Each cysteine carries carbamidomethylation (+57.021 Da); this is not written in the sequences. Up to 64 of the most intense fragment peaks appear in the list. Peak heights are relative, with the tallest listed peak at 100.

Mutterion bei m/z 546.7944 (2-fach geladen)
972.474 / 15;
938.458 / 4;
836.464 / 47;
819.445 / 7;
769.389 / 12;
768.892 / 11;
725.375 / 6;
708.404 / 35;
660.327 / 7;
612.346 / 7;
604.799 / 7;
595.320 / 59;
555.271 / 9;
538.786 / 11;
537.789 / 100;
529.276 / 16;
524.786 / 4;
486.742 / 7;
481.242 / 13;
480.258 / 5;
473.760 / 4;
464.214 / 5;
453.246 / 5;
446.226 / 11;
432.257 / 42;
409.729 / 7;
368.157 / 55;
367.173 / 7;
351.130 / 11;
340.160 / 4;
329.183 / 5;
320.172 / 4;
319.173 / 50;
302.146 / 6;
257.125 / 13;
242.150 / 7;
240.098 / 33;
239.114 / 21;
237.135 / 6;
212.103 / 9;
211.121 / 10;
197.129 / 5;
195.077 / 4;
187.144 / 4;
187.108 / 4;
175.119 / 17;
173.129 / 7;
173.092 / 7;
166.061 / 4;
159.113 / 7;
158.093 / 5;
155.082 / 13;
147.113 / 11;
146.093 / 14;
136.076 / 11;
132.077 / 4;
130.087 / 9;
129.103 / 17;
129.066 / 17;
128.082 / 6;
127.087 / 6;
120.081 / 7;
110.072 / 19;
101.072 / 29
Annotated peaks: a1 101.07, Y immonium 136.08, y1-NH3 158.09, y1 175.12, b2-H2O 239.11, b2-NH3 240.10, int. QL 242.15, b2 257.13, y3-NH3 302.15, y3 319.17, b3-H2O 367.17, b3-NH3 368.16, y7-H2O++ 409.73, y4 432.26, y8-H2O++ 473.76, b4-H2O 480.26, b4-NH3 481.24, precursor-H2O++ 537.79, y5 595.32, y6 708.40, y7-NH3 819.45, y7 836.46
Best candidate: QQQLYIGSR (99%)
Formula: C47H77N15O15 | Calculated mass: 1091.5724 Da | Matched intensity: 62% | Protein match: Semaphorin-3D (SEMA3D, O95025) | Position in protein: 515-523 | Precursor neutral mass: 1091.574 Da | Stretches of unproven order: G7-S8

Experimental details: Source species: Homo sapiens. Sample details: material: cell line; strain: TOV112D. The digestion used trypsin. Precursors were fragmented using HCD.